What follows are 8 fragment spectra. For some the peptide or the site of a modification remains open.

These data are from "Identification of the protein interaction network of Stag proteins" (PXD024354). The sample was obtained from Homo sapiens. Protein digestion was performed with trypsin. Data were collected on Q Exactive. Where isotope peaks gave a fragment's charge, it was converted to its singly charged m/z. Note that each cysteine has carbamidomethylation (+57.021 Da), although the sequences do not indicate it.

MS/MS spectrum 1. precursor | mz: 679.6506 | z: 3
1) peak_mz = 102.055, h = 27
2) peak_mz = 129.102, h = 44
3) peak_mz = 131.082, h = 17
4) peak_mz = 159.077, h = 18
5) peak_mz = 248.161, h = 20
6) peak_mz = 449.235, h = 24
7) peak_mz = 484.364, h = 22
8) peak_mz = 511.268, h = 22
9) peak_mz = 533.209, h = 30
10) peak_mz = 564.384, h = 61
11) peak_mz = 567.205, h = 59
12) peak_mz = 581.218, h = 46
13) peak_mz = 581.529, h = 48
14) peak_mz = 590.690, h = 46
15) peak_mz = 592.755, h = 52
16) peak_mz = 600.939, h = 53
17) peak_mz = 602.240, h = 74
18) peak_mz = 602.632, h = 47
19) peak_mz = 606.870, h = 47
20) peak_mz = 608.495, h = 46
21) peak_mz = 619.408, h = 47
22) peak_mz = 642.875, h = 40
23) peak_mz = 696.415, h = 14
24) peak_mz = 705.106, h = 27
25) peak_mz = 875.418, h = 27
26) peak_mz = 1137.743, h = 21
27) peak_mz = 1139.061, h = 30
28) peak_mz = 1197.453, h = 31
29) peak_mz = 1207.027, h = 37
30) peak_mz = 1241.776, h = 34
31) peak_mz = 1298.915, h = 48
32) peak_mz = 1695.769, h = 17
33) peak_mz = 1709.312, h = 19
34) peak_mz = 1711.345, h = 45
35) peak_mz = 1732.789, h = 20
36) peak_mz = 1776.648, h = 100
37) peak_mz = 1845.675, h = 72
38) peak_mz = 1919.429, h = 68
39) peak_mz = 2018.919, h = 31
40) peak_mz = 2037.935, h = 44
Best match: ASENNENKKETDEVSNTK
Certainty: 60%
Fragment annotation: 248.16: y2, 449.24: y4, 875.42: y15^2+, 159.08: b2, 129.10: y1-H2O, 1732.79: y15-NH3, 131.08: a2, 102.06: E immonium

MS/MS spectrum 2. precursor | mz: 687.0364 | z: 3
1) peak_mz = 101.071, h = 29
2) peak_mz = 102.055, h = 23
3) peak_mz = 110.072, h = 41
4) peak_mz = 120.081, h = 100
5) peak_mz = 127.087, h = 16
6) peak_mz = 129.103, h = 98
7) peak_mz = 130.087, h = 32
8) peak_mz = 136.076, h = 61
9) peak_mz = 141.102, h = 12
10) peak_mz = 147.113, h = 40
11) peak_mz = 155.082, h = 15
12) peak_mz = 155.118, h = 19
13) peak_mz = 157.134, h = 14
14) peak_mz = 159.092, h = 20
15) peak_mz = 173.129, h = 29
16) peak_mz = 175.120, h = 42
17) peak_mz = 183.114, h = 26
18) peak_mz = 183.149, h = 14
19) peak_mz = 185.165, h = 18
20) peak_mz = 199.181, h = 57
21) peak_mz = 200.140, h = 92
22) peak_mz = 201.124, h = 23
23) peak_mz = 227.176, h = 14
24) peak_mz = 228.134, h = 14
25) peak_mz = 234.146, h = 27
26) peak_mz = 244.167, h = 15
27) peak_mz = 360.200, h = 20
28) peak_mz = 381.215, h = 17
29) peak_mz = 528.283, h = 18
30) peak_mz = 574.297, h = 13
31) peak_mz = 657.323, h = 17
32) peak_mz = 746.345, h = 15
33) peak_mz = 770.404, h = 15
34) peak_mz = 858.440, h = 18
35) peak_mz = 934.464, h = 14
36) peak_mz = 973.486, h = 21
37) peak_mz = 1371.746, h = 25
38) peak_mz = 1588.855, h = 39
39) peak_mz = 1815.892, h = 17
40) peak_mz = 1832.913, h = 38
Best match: IIEDLRAQIFANTVDNAR
Certainty: 90%
Fragment annotation: 175.12: y1, 360.20: y3, 574.30: y5, 1588.86: y14, 227.18: b2, 1815.89: y16-NH3, 199.18: a2, 101.07: Q immonium, 102.06: E immonium, 120.08: F immonium

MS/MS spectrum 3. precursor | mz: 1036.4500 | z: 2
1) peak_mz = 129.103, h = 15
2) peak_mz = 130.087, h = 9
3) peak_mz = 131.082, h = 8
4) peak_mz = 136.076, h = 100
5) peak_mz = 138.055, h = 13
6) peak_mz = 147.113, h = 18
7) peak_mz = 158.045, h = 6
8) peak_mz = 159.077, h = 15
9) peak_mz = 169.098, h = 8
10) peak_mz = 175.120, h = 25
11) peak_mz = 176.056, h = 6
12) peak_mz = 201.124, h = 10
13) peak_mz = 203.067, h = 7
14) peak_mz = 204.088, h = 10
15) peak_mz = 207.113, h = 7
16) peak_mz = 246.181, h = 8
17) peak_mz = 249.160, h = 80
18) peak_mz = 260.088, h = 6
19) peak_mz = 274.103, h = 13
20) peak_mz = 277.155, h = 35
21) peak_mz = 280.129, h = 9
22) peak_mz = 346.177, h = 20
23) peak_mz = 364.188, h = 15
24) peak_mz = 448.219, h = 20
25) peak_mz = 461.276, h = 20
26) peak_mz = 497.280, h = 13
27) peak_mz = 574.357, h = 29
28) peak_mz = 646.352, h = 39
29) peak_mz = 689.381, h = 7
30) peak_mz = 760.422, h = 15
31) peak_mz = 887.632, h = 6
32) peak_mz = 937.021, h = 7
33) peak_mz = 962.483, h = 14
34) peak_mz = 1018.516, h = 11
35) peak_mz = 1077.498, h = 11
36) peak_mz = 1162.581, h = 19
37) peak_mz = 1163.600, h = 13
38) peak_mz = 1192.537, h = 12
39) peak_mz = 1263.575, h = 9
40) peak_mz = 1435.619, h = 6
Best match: YLSADSGDADDSDADLGSAVK
Certainty: 99%
Fragment annotation: 147.11: y1, 246.18: y2, 461.28: y5, 574.36: y6, 689.38: y7, 760.42: y8, 962.48: y10, 1192.54: y12, 1263.58: y13, 1435.62: y15, 277.16: b2, 364.19: b3, 129.10: y1-H2O, 130.09: y1-NH3, 346.18: b3-H2O, 249.16: a2, 131.08: SA-CO internal, 159.08: SA internal, 201.12: LS internal, 203.07: DS internal, 260.09: DSG internal, 274.10: SAD internal, 136.08: Y immonium

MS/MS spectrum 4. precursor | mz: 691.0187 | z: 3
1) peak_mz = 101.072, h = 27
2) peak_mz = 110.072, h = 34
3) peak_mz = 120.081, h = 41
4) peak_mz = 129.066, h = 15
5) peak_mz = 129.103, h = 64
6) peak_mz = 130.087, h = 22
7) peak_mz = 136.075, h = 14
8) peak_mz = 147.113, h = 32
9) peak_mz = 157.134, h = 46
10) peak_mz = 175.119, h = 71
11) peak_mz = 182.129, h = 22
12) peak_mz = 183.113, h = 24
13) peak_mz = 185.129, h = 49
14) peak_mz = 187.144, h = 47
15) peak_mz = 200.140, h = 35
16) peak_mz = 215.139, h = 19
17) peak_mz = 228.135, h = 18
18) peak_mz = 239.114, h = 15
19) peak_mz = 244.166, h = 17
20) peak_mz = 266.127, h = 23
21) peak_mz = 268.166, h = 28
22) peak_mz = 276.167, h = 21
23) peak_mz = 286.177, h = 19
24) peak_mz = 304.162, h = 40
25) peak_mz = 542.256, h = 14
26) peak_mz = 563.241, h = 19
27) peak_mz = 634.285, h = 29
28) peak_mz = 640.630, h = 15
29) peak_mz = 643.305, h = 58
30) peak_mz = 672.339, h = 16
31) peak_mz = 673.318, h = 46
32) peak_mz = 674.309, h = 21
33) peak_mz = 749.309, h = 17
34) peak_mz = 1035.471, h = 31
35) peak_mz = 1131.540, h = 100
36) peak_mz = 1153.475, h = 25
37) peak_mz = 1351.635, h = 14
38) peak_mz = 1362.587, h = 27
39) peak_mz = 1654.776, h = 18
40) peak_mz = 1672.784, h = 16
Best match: IATITTTHTPSQQGTQETR
Certainty: 90%
Fragment annotation: 175.12: y1, 276.17: y2, 1131.54: y10, 1672.78: y15, 185.13: b2, 286.18: b3, 674.31: y6-NH3, 1351.64: y12-H2O, 1654.78: y15-H2O, 268.17: b3-H2O, 157.13: a2, 187.14: TI-CO internal, 215.14: TI internal, 239.11: TH internal, 101.07: Q immonium, 110.07: H immonium

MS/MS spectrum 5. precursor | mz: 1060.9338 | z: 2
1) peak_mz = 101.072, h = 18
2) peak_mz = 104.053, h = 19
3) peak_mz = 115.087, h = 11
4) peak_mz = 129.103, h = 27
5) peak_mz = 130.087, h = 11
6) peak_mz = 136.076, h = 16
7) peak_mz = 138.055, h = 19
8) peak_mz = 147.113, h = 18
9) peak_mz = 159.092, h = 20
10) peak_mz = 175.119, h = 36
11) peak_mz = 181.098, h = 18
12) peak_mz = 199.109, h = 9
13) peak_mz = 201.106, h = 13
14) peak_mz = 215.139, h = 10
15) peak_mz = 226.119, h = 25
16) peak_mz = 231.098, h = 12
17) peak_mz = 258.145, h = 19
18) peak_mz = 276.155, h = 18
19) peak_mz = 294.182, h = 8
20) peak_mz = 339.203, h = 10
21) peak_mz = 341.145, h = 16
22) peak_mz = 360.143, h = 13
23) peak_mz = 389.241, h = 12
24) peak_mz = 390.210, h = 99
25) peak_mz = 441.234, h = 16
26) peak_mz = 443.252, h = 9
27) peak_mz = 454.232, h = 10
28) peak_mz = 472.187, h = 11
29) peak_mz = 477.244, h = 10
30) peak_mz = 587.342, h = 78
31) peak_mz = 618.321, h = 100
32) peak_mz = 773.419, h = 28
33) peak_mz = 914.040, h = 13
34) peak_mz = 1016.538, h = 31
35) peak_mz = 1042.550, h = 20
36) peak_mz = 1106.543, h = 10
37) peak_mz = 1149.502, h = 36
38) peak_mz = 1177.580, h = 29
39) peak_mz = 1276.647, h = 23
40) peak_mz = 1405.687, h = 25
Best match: MPQDGSDDEDEEWPTLEK
Certainty: 90%
Fragment annotation: 147.11: y1, 276.16: y2, 389.24: y3, 587.34: y5, 773.42: y6, 472.19: b4, 129.10: y1-H2O, 130.09: y1-NH3, 258.15: y2-H2O, 201.11: a2, 341.15: PQD internal, 441.23: PTLE internal, 101.07: Q immonium, 104.05: M immonium, 159.09: W immonium

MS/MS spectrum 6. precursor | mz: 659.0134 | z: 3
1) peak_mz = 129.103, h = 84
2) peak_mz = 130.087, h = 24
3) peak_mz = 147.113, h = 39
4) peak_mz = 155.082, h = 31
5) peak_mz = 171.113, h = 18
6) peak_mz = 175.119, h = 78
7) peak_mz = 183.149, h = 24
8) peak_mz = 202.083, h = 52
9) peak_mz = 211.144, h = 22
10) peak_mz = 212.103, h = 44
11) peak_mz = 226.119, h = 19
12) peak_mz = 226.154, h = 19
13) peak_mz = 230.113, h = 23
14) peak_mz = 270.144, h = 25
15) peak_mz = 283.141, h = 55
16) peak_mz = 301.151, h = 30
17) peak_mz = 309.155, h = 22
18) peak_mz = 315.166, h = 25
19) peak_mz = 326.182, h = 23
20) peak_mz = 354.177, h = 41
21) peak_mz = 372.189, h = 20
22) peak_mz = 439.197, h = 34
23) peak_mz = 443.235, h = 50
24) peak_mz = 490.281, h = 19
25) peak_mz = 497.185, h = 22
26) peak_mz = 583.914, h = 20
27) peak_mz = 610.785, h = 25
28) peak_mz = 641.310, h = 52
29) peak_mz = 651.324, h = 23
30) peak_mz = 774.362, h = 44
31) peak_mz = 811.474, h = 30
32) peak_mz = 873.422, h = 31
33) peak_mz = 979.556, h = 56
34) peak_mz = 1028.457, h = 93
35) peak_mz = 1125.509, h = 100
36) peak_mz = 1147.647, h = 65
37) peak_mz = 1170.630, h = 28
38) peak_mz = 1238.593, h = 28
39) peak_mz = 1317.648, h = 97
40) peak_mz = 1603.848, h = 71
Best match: GATAAPGSGSAPAPAPKPEAAAK
Certainty: 90%
Fragment annotation: 147.11: y1, 811.47: y8, 979.56: y10, 490.28: y10^2+, 1147.65: y12, 1603.85: y18, 230.11: b3, 301.15: b4, 372.19: b5, 129.10: y1-H2O, 130.09: y1-NH3, 212.10: b3-H2O, 283.14: b4-H2O, 354.18: b5-H2O, 202.08: GSG internal, 226.12: APG internal, 315.17: ATAA internal

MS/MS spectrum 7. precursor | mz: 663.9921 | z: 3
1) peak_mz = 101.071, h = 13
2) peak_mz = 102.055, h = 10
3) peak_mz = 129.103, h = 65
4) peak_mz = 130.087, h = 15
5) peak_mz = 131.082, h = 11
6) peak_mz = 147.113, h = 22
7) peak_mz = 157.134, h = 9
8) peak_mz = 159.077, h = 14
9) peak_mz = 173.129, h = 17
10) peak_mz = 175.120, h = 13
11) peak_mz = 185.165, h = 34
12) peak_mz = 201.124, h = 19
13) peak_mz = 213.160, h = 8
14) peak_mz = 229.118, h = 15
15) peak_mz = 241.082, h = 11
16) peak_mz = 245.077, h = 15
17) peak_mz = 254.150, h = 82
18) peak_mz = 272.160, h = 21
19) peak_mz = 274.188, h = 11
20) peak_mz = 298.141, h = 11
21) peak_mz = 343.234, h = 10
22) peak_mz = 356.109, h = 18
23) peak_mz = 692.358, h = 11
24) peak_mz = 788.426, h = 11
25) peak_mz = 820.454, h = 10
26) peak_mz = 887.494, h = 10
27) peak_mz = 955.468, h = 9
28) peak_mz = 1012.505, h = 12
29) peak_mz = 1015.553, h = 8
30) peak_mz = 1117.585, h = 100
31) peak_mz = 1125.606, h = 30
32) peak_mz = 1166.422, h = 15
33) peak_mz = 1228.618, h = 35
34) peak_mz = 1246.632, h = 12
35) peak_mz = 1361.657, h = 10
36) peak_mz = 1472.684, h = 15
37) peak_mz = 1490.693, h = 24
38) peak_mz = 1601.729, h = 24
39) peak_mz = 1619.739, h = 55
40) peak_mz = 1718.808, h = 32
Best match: ASLVEEDEPAEKENSSKK
Certainty: 99%
Fragment annotation: 147.11: y1, 692.36: y6, 820.45: y7, 1117.59: y10, 1246.63: y11, 1361.66: y12, 1490.69: y13, 1619.74: y14, 1718.81: y15, 159.08: b2, 272.16: b3, 129.10: y1-H2O, 130.09: y1-NH3, 1228.62: y11-H2O, 1472.68: y13-H2O, 1601.73: y14-H2O, 254.15: b3-H2O, 131.08: a2, 173.13: SL-CO internal, 185.17: LV-CO internal, 201.12: SL internal, 213.16: LV internal, 229.12: VE internal, 245.08: ED internal, 298.14: EPA internal, 102.06: E immonium

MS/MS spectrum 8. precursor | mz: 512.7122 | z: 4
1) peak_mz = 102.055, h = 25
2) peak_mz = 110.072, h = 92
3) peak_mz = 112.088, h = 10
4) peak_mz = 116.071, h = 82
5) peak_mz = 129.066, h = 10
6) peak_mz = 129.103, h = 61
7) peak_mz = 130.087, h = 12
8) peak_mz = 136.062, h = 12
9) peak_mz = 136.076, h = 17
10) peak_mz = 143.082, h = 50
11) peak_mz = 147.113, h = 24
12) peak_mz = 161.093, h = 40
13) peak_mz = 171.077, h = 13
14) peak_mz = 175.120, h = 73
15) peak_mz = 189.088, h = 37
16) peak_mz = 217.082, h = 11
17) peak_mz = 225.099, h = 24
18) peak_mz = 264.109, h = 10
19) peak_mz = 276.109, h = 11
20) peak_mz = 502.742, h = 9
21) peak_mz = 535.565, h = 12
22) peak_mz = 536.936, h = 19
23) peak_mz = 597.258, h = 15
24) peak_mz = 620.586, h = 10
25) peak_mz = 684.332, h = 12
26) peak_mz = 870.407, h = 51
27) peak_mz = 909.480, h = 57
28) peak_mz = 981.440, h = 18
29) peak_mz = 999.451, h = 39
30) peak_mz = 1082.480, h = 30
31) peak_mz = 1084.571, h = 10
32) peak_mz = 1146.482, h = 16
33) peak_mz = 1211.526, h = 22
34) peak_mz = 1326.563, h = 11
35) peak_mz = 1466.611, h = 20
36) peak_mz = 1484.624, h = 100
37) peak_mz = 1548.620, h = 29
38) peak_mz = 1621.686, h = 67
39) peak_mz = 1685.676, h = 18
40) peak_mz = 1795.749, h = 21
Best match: STSSHGTDEM[Oxidation]ESSSYRDR
Certainty: 90%
Fragment annotation: 175.12: y1, 870.41: y7, 999.45: y8, 1146.48: y9, 1548.62: y13, 1685.68: y14, 620.59: y16^3+, 189.09: b2, 981.44: y8-H2O, 1082.48: y9-CH4SO, 1211.53: y10-CH4SO, 1326.56: y11-CH4SO, 1484.62: y13-CH4SO, 1621.69: y14-CH4SO, 1795.75: y16-CH4SO, 171.08: b2-H2O, 161.09: a2, 102.06: E immonium, 110.07: H immonium, 112.09: R-NH3 immonium, 136.08: Y immonium